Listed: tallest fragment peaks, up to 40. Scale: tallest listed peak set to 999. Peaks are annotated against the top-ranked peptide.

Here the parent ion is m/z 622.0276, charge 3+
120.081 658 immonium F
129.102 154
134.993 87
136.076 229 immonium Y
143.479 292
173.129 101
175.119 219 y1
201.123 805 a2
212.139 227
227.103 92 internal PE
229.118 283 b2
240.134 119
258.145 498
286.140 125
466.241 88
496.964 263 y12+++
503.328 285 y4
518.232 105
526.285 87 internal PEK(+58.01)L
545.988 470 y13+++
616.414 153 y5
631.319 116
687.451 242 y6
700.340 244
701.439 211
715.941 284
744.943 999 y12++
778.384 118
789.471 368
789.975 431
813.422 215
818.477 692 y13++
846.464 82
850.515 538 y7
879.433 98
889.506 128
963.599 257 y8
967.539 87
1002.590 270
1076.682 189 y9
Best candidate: DIFPEK(+58.01)LIYALSIKR
Confidence: low
Competing matches: nothing close
Precursor neutral mass: 1863.061 Da

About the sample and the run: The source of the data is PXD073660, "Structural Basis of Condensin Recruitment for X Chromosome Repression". The sample was sourced from Caenorhabditis elegans. Conditions of this sample: treatment: BS3 cross-linking; dose: 0.5 mM BS3; extract: in-gel trypsin digest of cross-linked bands. Enzyme: trypsin. Tandem mass spectra were obtained on Orbitrap Ascend.